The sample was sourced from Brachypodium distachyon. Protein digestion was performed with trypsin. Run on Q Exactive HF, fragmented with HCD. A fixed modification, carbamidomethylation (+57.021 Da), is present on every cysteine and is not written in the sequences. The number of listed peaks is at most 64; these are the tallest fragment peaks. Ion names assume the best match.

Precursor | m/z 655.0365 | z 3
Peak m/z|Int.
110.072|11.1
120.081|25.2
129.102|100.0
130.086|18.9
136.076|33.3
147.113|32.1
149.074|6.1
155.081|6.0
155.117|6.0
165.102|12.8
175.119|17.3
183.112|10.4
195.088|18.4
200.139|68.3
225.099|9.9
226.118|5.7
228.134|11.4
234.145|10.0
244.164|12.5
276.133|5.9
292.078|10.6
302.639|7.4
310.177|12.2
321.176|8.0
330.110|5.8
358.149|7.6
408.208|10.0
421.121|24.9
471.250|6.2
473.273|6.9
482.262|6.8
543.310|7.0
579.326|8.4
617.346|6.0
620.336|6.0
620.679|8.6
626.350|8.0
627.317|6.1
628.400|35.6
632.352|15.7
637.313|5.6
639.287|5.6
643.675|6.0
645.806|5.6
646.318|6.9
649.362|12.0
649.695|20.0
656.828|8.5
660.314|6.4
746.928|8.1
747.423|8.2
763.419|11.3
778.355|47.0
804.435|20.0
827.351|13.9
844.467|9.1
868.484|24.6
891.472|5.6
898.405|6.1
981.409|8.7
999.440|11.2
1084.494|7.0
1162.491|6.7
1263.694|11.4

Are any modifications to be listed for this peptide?
Modifications to report: none.

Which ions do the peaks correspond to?
147.113 y1+ +K
234.145 y2+ +S
321.176 y3+ +S
408.208 y4+ +S
763.419 y7+ +EII
1263.694 y11+
632.352 y11++
746.928 y13++ +TK
804.435 y14++ +D
868.484 y15++ +K
579.326 y15+++
228.134 b2+ +NL
129.102 y1-H2O+
130.086 y1-NH3+
617.346 y6-NH3+
200.139 a2+
649.362 precursor-NH3+++
473.273 int(KDTK)
120.081 imm F
649.695 precursor-NH3+++ M+1

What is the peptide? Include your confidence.
- NLKDTKPQFKEIISSSK (prob. 99%)